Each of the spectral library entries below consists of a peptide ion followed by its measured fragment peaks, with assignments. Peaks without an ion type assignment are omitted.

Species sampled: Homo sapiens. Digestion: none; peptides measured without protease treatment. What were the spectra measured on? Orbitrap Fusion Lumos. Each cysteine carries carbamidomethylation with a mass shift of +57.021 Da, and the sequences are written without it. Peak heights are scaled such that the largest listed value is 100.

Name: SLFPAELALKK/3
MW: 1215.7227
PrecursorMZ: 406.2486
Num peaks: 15
120.081 29 F immonium
129.102 31 y1-H2O
130.086 6 y1-NH3
147.112 12 y1
173.128 60 a2
201.123 23 b2
275.207 9 y2
290.519 5 y8+++
298.138 5 int(PAE)
459.330 11 y4
482.261 10 int(PAELA)
701.455 13 y6
772.492 32 y7
869.543 100 y8
1016.606 13 y9
Estimated confidence: 99%

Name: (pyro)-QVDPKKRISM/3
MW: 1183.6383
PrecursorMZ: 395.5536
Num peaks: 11
104.052 5 M immonium
150.058 4 y1
183.113 39 a2
211.108 14 b2
287.177 4 y7+++
326.134 2 b3
506.274 3 y4
634.369 23 y5
762.464 26 y6
859.515 100 y7
974.541 9 y8
Estimated confidence: 99%

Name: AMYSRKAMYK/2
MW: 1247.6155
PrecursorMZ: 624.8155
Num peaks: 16
129.102 11 y1-H2O
130.086 1 y1-NH3
136.076 1 Y immonium
147.113 2 y1
175.090 2 a2
310.175 3 y2
551.762 1 b9++
737.375 1 b6
883.483 1 y7
911.457 2 a8
939.451 5 b8
1046.544 7 y8
1074.522 4 a9
1102.514 6 b9
1177.587 2 y9
1248.620 100 parent
Estimated confidence: 99%

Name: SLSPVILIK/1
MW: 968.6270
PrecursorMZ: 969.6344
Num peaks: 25
129.102 18 y1-H2O
147.112 19 y1
201.123 22 b2
260.196 24 y2
284.159 41 int(SPV)
288.155 17 b3
310.212 74 int(PVI)
326.243 11 int(VIL)
367.196 16 b4-H2O
373.280 37 y3
385.207 24 b4
397.244 46 int(LSPV)
423.295 47 int(PVIL)
456.280 14 a5
466.265 36 b5-H2O
484.276 100 b5
486.364 51 y4
536.379 21 int(PVILI)
569.363 33 a6
579.351 43 b6-H2O
597.360 55 b6
682.483 36 y6
692.433 28 b7-H2O
710.442 47 b7
769.520 16 y7
Estimated confidence: 99%